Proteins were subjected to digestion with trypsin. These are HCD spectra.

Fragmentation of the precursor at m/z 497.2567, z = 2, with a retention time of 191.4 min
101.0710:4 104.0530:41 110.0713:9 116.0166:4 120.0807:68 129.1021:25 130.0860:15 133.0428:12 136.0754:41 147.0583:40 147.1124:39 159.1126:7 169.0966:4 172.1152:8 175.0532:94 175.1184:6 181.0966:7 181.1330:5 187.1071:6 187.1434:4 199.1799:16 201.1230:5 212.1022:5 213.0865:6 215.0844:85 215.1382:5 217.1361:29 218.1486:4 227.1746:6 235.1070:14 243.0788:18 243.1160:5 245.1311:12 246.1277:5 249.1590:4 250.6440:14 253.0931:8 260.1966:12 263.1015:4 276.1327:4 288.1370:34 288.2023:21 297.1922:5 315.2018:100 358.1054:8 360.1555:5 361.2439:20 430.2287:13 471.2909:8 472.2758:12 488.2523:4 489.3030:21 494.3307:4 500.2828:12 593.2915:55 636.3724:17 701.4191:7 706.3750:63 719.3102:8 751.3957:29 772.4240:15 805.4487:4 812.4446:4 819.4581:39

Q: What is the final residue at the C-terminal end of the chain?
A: It is lysine (K).

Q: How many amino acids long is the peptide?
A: It has 8 residues.

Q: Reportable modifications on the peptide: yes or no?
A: Affirmative: carbamylation on the N-terminus.

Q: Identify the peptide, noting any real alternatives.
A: (+43.01)-MLIYDPAK, 0.99

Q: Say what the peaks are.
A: 104.05 = Imm-M | 129.10 = y1-H2O | 130.09 = y1-NH3 | 136.08 = Imm-Y | 147.06 = a1 | 147.11 = y1 | 169.10 = internal-PA | 175.05 = b1 | 199.18 = internal-LI-CO | 201.12 = y2-NH3 | 213.09 = internal-DP | 218.15 = y2 | 227.17 = internal-LI | 288.14 = b2 | 297.19 = y3-H2O | 315.20 = y3 | 430.23 = y4 | 488.25 = precursor-H2O++ | 593.29 = y5 | 706.38 = y6 | 819.46 = y7